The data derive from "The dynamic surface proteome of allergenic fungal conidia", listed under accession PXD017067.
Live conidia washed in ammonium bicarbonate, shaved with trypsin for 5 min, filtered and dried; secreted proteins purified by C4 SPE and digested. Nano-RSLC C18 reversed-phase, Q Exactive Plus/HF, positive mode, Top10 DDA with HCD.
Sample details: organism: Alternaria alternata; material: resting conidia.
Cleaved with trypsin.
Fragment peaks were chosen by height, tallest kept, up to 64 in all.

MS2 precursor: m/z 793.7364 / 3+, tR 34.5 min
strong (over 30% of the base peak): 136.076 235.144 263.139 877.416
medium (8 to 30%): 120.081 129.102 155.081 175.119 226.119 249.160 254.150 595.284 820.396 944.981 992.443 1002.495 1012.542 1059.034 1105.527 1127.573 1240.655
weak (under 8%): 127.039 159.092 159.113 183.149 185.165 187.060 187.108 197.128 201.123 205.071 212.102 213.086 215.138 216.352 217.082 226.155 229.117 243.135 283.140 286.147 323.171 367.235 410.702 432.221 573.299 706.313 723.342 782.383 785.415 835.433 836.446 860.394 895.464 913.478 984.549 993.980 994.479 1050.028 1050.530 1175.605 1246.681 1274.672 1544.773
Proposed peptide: VYIDTSRPGVSVIDGPQYEQR, firm
PTMs: none; Monoisotopic mass: 2378.1866 Da; Mass error: +0.3 ppm; Matched intensity: 76%; Peptide ends: one end was not made by the enzyme; Order taken from the database: V1-Y2, T5-R7, P8-S11, E19-Q20
Annotation:
136.076  Imm-Y
235.144  a2
877.416  y7
263.139  b2
992.443  y8
1059.034  y19^2
175.119  y1
820.396  y6
944.981  y17^2
1002.495  y18^2
595.284  y4
226.119  PQ internal
155.081  PG internal
1105.527  y9
254.150  PGV internal
1246.681  a12
994.479  y18-NH3^2 13C
1175.605  b11
410.702  y6^2
201.123  ID-CO internal
432.221  y3
229.117  ID internal
835.433  b7
723.342  y5
1050.530  y19-NH3^2
706.313  y5-NH3
860.394  y7-NH3
286.147  y2-NH3
1274.672  b12
187.108  VS internal
217.082  DT internal
283.140  GPQ internal
993.980  y18-NH3^2
1050.028  y19-H2O^2
1544.773  y14
159.113  VS-CO internal